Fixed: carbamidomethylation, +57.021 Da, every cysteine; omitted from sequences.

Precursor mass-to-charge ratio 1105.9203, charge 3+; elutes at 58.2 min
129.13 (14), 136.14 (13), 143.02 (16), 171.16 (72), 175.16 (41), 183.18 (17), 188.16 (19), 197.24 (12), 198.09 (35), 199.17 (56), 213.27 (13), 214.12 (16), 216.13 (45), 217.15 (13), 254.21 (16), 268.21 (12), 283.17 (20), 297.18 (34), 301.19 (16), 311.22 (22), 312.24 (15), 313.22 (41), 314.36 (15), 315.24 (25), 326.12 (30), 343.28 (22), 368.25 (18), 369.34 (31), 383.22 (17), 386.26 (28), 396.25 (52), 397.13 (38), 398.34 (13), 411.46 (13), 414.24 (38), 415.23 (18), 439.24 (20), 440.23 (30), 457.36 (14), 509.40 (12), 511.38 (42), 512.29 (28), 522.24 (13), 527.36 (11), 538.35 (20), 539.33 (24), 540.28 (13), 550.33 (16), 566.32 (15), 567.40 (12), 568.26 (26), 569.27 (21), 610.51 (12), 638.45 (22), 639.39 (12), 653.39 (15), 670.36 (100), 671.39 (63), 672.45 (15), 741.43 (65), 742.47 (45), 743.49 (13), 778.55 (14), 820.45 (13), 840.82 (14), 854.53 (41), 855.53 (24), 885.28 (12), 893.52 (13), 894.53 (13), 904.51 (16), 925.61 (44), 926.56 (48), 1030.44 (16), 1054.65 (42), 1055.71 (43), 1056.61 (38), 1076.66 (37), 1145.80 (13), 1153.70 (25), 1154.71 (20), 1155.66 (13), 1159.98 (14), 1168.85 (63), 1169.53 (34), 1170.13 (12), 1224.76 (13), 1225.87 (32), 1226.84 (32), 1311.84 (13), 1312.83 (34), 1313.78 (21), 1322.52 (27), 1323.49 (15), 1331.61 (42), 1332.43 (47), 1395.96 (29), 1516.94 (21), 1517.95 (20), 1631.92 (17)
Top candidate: VVNTLGAPIDGKGPLDHDGFSAVEAIAPGVIER selected as M+1 (0.65)
Labelled peaks:
- 171.16: a2
- 175.16: y1
- 199.17: b2
- 313.22: b3
- 386.26: a4
- 396.25: b4-18
- 414.24: b4
- 509.40: b5-18
- 527.36: b5
- 566.32: b6-18
- 653.39: y6-17
- 670.36: y6
- 741.43: y7
- 854.53: y8
- 855.53: y8+i
- 925.61: y9
- 1054.65: y10
- 1153.70: y11
- 1154.71: y11+i
- 1224.76: y12
- 1225.87: y24^2
- 1311.84: y13

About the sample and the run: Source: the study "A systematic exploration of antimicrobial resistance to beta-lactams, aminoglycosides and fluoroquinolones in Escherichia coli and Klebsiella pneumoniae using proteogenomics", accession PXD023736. Sample from Escherichia coli. The sample: material: cell pellet; medium: Mueller-Hinton II broth; time: overnight culture. Enzyme: trypsin. The instrument was Orbitrap Fusion Lumos, and the fragmentation method was HCD. Fragments were measured at unit resolution, so match them within 0.5 m/z.